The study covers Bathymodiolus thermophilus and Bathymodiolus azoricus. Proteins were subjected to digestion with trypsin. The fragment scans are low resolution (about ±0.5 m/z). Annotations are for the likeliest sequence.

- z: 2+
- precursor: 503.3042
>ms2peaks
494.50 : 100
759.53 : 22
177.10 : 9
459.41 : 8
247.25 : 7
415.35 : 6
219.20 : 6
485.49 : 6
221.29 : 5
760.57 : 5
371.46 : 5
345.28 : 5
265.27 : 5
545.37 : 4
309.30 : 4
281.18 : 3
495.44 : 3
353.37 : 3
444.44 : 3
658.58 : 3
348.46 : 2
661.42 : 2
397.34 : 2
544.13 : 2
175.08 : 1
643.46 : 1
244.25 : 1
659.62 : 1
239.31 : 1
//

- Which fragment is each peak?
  {"494.50": "precursor-H2O^2", "759.53": "y7", "247.25": "b2", "219.20": "a2", "760.57": "y7+i", "345.28": "y3", "545.37": "y5", "444.44": "y4", "658.58": "y6", "661.42": "b6", "643.46": "b6-H2O", "244.25": "y2", "659.62": "y6+i"}

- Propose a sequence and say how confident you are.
  * VFTLTVTPK, probability 99%

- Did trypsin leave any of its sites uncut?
  None present.